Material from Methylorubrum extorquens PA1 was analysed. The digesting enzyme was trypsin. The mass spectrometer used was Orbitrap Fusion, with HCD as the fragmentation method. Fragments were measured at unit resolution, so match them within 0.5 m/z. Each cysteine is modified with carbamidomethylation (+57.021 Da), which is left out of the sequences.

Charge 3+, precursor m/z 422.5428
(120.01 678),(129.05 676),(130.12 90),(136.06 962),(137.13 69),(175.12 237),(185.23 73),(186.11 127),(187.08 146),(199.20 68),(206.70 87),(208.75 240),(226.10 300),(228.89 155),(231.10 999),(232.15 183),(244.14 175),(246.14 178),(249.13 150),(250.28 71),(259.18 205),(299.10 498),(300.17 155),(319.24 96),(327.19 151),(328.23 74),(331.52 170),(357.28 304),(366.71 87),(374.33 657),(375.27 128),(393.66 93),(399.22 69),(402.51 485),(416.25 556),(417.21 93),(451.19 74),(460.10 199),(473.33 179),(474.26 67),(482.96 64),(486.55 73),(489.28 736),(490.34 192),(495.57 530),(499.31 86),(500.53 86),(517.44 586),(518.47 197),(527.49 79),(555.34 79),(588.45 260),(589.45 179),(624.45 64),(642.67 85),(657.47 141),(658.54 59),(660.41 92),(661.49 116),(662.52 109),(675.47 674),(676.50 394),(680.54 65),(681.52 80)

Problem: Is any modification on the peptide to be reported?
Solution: The answer is no.

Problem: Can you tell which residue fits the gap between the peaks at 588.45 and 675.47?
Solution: The match is serine (S): gap 87.02, residue mass 87.03.

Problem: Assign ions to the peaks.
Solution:
- 120.01: Imm-F
- 246.14: y2
- 249.13: a2
- 259.18: b2-H2O
- 374.33: y3
- 375.27: y3 isotope
- 402.51: y7^2
- 460.10: y8^2
- 489.28: y4
- 490.34: y4 isotope
- 495.57: y9^2
- 588.45: y5
- 660.41: b6-H2O
- 675.47: y6

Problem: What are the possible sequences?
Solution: EFADKSVDQAR (99%)